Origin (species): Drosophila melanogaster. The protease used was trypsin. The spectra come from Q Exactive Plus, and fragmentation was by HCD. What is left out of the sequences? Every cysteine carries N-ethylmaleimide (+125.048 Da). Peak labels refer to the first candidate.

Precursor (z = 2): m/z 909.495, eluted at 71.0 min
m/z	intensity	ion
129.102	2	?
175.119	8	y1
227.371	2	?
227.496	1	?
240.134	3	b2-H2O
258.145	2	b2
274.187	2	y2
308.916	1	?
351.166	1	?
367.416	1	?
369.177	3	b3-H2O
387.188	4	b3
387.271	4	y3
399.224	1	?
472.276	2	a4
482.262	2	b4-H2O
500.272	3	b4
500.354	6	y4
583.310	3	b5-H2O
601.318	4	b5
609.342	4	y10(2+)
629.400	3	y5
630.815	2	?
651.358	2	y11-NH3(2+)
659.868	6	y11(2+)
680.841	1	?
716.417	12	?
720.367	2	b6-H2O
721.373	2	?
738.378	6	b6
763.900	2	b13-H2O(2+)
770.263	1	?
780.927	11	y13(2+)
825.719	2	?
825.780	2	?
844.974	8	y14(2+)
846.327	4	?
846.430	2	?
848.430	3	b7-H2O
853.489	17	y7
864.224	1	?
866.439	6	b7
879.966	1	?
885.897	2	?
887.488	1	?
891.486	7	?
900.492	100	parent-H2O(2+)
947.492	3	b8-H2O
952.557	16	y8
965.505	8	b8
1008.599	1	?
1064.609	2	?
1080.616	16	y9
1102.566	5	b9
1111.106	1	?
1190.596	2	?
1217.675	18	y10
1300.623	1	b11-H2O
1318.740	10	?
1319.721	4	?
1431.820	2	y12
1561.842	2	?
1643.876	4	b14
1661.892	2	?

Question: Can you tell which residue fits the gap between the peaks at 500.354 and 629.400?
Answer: Measured gap 129.046 versus residue mass 129.043: a match to glutamate (E).

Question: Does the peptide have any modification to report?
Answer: Negative.

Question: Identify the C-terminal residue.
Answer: Arginine [R].

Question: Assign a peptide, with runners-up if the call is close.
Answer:
- EKELTHQVHSEILVR (confidence 0.99)

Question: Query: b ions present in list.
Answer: b2, b3, b4, b5, b6, b7, b8, b9 and b14.

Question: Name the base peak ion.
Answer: The ion at m/z 900.492 is parent-H2O(2+), corresponding to the whole peptide after loss of water.

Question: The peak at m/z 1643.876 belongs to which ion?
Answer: Peak at m/z 1643.876, assigned b14: the first 14 residues (EKELTHQVHSEILV), charge 1+.